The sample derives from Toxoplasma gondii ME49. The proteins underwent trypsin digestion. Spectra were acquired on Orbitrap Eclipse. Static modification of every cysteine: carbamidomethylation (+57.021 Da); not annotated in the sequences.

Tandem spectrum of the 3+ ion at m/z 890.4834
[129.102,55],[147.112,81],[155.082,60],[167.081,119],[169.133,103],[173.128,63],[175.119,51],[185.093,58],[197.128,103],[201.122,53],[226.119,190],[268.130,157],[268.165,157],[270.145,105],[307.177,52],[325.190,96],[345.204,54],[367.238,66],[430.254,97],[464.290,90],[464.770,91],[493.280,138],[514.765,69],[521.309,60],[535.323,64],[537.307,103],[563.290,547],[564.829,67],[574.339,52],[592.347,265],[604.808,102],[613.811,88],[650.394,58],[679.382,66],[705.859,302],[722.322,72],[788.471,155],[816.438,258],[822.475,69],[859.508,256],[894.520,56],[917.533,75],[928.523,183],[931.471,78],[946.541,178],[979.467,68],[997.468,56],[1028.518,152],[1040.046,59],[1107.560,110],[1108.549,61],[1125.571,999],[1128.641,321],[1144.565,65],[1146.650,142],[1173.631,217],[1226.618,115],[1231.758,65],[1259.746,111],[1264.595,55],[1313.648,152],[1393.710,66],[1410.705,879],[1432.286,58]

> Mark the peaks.
y10 = 1125.57; y13 = 1410.71; y10^2 = 563.29; b12-18 = 1128.64; y13^2 = 705.86; b6 = 592.35; y7 = 816.44; b9 = 859.51; int PQ = 226.12; b10-18 = 928.52; b10 = 946.54; int PGL = 268.17; b8 = 788.47; y9 = 1028.52; y12 = 1313.65; b12 = 1146.65; int PQPGL = 493.28; int PS-18 = 167.08; y11 = 1226.62; b13 = 1259.75; y10-18 = 1107.56; a2 = 169.13; b2 = 197.13; y11-18^2 = 604.81; b3 = 325.19; int PGLPV = 464.29; y11^2 = 613.81; y1 = 147.11; y8 = 931.47; y9^2 = 514.77; y6 = 679.38; int GLPV = 367.24; int PGLPVA = 535.32; int SL-28 = 173.13; y10-17 = 1108.55; int PG = 155.08; int PS = 185.09; y1-18 = 129.10; int SL = 201.12; b3-18 = 307.18; b6-18 = 574.34

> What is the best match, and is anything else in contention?
VPQPGLPVASLSLPSTPPDHQFSGLK 85%; else PVQPGLPVASLSLPSTPPDHQFSGLK 15%

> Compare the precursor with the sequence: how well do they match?
Theoretical m/z 890.4814; mass error +2.2 ppm.

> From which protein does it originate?
Uncharacterized protein (TGME49_266435, S8G7E2), residues 812 to 837.